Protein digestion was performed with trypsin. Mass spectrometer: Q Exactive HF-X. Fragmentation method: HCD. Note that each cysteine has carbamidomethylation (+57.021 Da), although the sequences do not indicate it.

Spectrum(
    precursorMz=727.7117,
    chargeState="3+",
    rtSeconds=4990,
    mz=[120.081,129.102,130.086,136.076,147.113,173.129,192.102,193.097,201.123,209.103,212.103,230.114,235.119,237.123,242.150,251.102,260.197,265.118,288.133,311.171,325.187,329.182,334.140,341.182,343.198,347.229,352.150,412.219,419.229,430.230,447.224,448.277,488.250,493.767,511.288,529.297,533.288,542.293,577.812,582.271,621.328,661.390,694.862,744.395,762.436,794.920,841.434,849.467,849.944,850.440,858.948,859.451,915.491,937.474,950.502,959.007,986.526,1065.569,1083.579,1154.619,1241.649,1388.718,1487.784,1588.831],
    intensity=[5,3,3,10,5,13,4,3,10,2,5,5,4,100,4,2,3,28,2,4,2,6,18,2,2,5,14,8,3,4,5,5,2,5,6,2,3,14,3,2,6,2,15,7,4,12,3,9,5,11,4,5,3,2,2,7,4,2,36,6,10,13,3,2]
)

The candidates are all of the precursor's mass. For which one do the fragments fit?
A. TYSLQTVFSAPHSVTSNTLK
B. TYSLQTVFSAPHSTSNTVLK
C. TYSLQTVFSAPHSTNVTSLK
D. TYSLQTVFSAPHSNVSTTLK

Candidate C. Match counts for b and y ions: 23 for A, 24 for B, 26 for C and 23 for D.

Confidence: 99%
Fragment matches: 120.081: immonium F, 129.102: y1-H2O, 130.086: y1-NH3, 136.076: immonium Y, 147.113: y1, 173.129: int(SL-CO), 201.123: int(SL), 212.103: int(QT-H2O), 230.114: int(QT), 235.119: int(PH), 237.123: a2, 242.150: int(LQ), 251.102: int(YS), 260.197: y2, 265.118: b2, 311.171: int(SLQ-H2O), 325.187: int(LQT-H2O), 329.182: int(SLQ), 334.140: b3-H2O, 343.198: int(LQT), 347.229: y3, 352.150: b3, 430.230: int(SLQT), 447.224: b4-H2O, 448.277: y4, 493.767: y9^2+, 533.288: y10-H2O^2+, 542.293: y10^2+, 577.812: y11^2+, 621.328: y12^2+, 661.390: y6, 694.862: y13^2+, 744.395: y14^2+, 762.436: y7, 794.920: y15^2+, 849.467: y8, 849.944: y16-H2O^2+, 850.440: y16-NH3^2+, 858.948: y16^2+, 859.451: y16^2+ isotope, 915.491: y17^2+, 950.502: y18-NH3^2+, 959.007: y18^2+, 986.526: y9, 1065.569: y10-H2O, 1083.579: y10, 1154.619: y11, 1241.649: y12, 1388.718: y13, 1487.784: y14, 1588.831: y15